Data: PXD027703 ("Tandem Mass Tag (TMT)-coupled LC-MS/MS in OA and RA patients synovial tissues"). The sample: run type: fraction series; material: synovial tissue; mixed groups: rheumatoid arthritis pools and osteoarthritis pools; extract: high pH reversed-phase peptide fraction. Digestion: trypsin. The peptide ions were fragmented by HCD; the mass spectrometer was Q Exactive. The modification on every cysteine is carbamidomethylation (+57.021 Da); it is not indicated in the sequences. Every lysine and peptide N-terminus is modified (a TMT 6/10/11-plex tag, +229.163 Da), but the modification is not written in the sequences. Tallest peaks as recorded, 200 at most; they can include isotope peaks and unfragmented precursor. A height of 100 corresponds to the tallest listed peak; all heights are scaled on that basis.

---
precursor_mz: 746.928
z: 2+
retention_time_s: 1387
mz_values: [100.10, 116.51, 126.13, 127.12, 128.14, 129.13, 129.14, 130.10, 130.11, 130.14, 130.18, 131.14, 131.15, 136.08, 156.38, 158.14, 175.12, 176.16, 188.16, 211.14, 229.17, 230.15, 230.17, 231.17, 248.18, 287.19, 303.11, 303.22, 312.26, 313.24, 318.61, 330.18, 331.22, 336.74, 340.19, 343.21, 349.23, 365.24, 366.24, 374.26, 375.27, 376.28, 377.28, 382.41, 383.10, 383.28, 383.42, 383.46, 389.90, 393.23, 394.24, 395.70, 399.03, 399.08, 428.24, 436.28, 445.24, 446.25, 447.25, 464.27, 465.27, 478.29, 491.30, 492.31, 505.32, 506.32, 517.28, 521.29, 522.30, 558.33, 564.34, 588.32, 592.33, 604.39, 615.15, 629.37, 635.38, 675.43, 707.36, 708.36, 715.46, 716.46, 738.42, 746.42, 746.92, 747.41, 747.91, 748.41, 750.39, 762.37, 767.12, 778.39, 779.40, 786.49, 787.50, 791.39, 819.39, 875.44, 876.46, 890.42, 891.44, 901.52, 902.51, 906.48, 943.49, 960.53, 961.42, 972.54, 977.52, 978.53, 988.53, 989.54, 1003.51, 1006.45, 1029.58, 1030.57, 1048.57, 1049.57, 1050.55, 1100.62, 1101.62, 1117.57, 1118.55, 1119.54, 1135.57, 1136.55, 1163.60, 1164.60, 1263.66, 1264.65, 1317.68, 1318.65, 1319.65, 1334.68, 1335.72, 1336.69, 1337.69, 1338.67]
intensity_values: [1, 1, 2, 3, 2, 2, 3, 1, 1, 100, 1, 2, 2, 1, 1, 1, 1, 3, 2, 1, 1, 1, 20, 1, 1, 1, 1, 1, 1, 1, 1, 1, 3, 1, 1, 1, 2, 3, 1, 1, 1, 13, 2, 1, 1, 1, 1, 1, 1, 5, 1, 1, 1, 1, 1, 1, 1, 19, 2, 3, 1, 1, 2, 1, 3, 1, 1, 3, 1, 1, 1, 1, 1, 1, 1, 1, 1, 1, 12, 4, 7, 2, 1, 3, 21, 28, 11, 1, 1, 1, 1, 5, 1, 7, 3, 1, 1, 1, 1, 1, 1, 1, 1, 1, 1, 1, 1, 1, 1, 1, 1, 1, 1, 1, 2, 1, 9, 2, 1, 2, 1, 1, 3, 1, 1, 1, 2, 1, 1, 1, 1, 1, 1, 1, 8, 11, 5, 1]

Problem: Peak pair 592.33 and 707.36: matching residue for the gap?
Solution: Measured gap 115.03 versus residue mass 115.03: a match to aspartate (D).

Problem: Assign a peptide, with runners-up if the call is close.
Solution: YAGADAPIEK, probability 99%

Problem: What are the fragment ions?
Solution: y1 376.28, y2 505.32, y4 715.46, y5 786.49, y6 901.52, y8 1029.58, y9 1100.62, b1 393.23, b2 464.27, b3 521.29, b4 592.33, b5 707.36, b6 778.39, b7 875.44, b8 988.53, b9 1117.57, a1 365.24, a2 436.28, a4 564.34, a8 960.53, p-NH3++ 738.42, p++ 746.92, PIE internal 340.19, imm Y 136.08, cleaved tag 230.17, tag reporter 126.13, tag reporter 127.12, tag reporter 128.14, tag reporter 129.13, tag reporter 129.14, tag reporter 130.14, tag reporter 131.14, tag reporter 131.15, cleaved tag iso1 231.17, a1 iso1 366.24, y1 iso1 377.28, b1 iso1 394.24, b2 iso1 465.27, y2 iso1 506.32, b3 iso1 522.30, b5 iso1 708.36, y4 iso1 716.46, b6 iso1 779.40, y5 iso1 787.50, b8 iso1 989.54, y9 iso1 1101.62

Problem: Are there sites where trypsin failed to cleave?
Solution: No site was missed.

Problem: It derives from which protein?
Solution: Myosin-7 (MYH7, P12883), residues 624 to 633.

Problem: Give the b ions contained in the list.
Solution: b1, b2, b3, b4, b5, b6, b7, b8 and b9.

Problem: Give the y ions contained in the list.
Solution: y1, y2, y4, y5, y6, y8 and y9.